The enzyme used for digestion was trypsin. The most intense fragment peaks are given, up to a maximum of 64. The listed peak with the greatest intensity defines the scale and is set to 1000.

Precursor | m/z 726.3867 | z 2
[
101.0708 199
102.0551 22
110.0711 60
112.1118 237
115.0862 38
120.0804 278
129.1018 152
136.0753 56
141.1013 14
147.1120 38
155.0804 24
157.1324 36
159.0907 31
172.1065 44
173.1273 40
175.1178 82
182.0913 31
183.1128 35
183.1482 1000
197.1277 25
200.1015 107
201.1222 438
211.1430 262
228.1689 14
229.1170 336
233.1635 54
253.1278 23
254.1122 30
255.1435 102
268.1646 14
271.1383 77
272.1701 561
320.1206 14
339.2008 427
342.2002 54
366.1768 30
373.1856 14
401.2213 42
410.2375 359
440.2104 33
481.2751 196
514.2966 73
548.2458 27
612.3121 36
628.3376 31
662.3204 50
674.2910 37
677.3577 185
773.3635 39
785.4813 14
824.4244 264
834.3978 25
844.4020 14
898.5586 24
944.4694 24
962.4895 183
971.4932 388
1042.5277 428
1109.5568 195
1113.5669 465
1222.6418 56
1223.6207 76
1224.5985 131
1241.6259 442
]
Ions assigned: {"y(1) +R": 175.1178, "y(2) +P": 272.1701, "y(4) +LE": 514.2966, "y(5) +Y": 677.3577, "y(6) +F": 824.4244, "y(7) +F": 971.4932, "y(8) +A": 1042.5277, "y(9) +A": 1113.5669, "y(10) +Q": 1241.6259, "b(2) +[Delta:H(2)C(2)]-AI": 211.1430, "b(3) +Q": 339.2008, "b(4) +A": 410.2375, "b(5) +A": 481.2751, "b(6) +F": 628.3376, "y(2)-NH3": 255.1435, "y(10)-H2O": 1223.6207, "y(10)-NH3": 1224.5985, "y(10)-H2O 2+": 612.3121, "a(2)": 183.1482, "int. QA-CO": 172.1065, "int. QA": 200.1015, "int. QAA": 271.1383, "int. AFF": 366.1768, "immonium Q": 101.0708, "immonium E": 102.0551, "immonium F": 120.0804, "immonium Y": 136.0753}
Assignment: [Delta:H(2)C(2)]-AIQAAFFYLEPR (85%)
PTMs: an acetaldehyde adduct on the N-terminus; Error: -1.4 ppm; Share of listed intensity explained: 72%; Precursor neutral mass: 1450.759 Da